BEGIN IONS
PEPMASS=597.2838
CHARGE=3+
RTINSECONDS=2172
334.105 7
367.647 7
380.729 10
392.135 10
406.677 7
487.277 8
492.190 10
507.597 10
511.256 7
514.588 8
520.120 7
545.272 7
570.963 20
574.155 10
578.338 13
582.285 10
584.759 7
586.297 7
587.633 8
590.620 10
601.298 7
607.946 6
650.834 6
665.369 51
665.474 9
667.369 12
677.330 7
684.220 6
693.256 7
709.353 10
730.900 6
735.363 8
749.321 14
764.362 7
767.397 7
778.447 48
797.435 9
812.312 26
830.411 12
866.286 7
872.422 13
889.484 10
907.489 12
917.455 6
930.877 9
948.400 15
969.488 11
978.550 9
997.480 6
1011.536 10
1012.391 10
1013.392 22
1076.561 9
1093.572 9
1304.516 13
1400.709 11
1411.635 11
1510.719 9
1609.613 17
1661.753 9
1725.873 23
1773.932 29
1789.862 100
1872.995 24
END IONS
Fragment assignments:
- 665.369: y5
- 778.447: y6
- 812.312: b6
- 578.338: y4
- 907.489: y7
- 380.729: y6-H2O 2+
- 1012.391: b8
- 889.484: y7-H2O
- 1661.753: y13
- 1093.572: y9
- 978.550: y8
- 334.105: int M(ox)N(deam)A
Sequence: KYEEM(ox)N(deam)AEISQFKR, fairly confident, 95%
Calculated monoisotopic mass: 1788.8353 Da | Mass error: -3.2 ppm | Matched intensity: 25% | Bonds covered: 7 of 13 | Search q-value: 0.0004 | Protein: Guanylate-binding protein 6 (GBP6, Q6ZN66) | Residues: 567-580 | Organism: Homo sapiens | Precursor neutral mass: 1788.830 Da | Residues the ladder does not order: Y2-M5, Q11-R14

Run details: Species sampled: Homo sapiens. The study examines protein persulfidation and total proteome changes in esophageal epithelium across healthy squamous, reflux-exposed (GERD) and metaplastic (Barrett's esophagus) tissue from patients. Experimental models altering hydrogen sulfide levels are also used. Conditions of this sample: material: esophageal biopsy. Peptides were produced with trypsin as the protease. MS used: timsTOF Pro 2.